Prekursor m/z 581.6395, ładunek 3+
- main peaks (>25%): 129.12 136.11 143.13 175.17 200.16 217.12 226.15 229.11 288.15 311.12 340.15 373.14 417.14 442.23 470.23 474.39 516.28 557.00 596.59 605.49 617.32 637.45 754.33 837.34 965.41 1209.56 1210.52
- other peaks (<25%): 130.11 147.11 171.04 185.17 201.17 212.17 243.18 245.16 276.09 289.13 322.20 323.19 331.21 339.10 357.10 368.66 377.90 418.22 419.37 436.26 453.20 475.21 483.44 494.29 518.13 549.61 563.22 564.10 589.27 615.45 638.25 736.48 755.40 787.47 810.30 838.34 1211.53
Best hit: KNNIPFQM(ox)HTVELR, probability 99%
Modified residues: oxidation on M8 | Monoisotopic mass: 1741.8934 Da | Error: +1.9 ppm | Explained intensity: 39% | Species: Mus musculus | Observed mass: 1741.897 Da | Order taken from the database: K1-N2, F6-M8
Assigned peaks:
y1 +R: 175.17
y2 +L: 288.15
y3 +E: 417.14
y4 +V: 516.28
y5 +T: 617.32
y6 +H: 754.33
y6 2+: 377.90
y9 2+ +FQM(ox): 589.27
y10 2+ +P: 637.45
b2 +KN: 243.18
b3 +N: 357.10
b4 +I: 470.23
b3-H2O: 339.10
b3-NH3: 340.15
b4-NH3: 453.20
b10-H2O: 1209.56
b10-H2O 2+: 605.49
a4 or y7-H2O 2+: 442.23
y6 iso1: 755.40
b10-H2O iso1: 1210.52

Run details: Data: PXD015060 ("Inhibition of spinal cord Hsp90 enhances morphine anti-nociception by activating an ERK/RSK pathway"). Origin (species): Mus musculus. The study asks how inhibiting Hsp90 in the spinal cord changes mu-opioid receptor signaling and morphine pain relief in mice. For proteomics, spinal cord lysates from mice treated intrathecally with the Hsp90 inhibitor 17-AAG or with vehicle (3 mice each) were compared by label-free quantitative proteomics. Experimental condition: material: spinal cord lysate; extract: SDS-PAGE gel slice, in-gel trypsin digest. Acquisition was done on Orbitrap Fusion Lumos. Fragment m/z values are accurate only to about 0.5.